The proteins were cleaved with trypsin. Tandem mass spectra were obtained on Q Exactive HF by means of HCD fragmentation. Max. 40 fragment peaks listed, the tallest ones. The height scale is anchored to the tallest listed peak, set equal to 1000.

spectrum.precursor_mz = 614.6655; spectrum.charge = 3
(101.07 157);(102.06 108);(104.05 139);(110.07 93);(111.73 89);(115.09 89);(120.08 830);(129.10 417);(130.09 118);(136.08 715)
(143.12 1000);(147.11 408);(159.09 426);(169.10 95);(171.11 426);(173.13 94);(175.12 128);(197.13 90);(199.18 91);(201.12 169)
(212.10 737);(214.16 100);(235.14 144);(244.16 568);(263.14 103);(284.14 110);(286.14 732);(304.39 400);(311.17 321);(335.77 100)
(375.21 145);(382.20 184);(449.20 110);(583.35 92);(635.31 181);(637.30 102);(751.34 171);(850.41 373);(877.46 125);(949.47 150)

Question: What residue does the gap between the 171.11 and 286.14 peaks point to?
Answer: Gap: 115.03 | Match: aspartate (D) | Residue mass: 115.03

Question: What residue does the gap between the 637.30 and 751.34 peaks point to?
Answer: The difference is 114.04, which corresponds to asparagine (N), residue mass 114.04.

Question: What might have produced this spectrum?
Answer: GLDIPNVALVVNFDMPK
Assignment confidence: very strong

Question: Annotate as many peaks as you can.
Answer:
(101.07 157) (unassigned);(102.06 108) (unassigned);(104.05 139) (Imm-M);(110.07 93) (unassigned);(111.73 89) (unassigned);(115.09 89) (unassigned);(120.08 830) (Imm-F);(129.10 417) (y1-H2O);(130.09 118) (y1-NH3);(136.08 715) (unassigned)
(143.12 1000) (a2);(147.11 408) (y1);(159.09 426) (unassigned);(169.10 95) (unassigned);(171.11 426) (b2);(173.13 94) (unassigned);(175.12 128) (unassigned);(197.13 90) (unassigned);(199.18 91) (unassigned);(201.12 169) (unassigned)
(212.10 737) (int. PN);(214.16 100) (unassigned);(235.14 144) (unassigned);(244.16 568) (y2);(263.14 103) (unassigned);(284.14 110) (unassigned);(286.14 732) (b3);(304.39 400) (unassigned);(311.17 321) (int. PNV);(335.77 100) (unassigned)
(375.21 145) (y3);(382.20 184) (int. PNVA);(449.20 110) (unassigned);(583.35 92) (unassigned);(635.31 181) (unassigned);(637.30 102) (y5);(751.34 171) (y6);(850.41 373) (y7);(877.46 125) (unassigned);(949.47 150) (y8)

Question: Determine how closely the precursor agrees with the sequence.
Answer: The calculated value is m/z 614.6658, and the resulting error is -0.6 ppm.

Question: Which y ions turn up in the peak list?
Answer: y1, y2, y3, y5, y6, y7 and y8.

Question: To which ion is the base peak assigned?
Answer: The annotation at m/z 143.12 is a2, which stands for the first 2 residues (GL), charge 1+, minus CO.

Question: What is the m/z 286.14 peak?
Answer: The ion b3 accounts for m/z 286.14: the first 3 residues (GLD), charge 1+.